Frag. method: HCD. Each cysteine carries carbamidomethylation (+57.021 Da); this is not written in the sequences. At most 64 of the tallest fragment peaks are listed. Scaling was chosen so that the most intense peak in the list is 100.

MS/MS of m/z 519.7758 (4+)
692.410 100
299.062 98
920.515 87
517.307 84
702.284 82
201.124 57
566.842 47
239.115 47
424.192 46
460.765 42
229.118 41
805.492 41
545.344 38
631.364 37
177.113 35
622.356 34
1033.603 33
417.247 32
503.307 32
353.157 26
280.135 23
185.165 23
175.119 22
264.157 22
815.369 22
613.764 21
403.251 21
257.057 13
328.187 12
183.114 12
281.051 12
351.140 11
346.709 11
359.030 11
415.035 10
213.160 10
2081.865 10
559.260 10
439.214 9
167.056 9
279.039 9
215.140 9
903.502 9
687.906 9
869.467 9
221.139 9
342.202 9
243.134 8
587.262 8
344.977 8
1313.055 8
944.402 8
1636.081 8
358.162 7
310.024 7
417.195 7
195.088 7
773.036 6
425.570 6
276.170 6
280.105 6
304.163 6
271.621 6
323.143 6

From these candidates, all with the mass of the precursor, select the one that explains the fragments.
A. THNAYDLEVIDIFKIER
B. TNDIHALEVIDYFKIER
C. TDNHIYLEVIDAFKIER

A = THNAYDLEVIDIFKIER. b and y ions matched in the spectrum: 22 for A, 6 for B and 6 for C.

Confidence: confident, 99%
Ions assigned: y1+ +R 175.119, y2+ +E 304.163, y3+ +I 417.247, y4+ +K 545.344, y5+ +F 692.410, y5++ 346.709, y6+ +I 805.492, y6++ 403.251, y7+ +D 920.515, y7++ 460.765, y8+ +I 1033.603, y8++ 517.307, y9++ +V 566.842, y10++ +E 631.364, y11++ +L 687.906, b2+ +TH 239.115, b3+ +N 353.157, b4+ +A 424.192, b5+ +Y 587.262, b6+ +D 702.284, b7+ +L 815.369, b8+ +E 944.402, y7-NH3+ 903.502, y10-H2O++ 622.356, a5+ 559.260, internal VI-CO 185.165, internal DL-CO 201.124, internal VI 213.160, internal LE-CO 215.140, internal DL 229.118, internal LE 243.134, internal FK 276.170, internal VID 328.187, internal LEV 342.202, internal DLE 358.162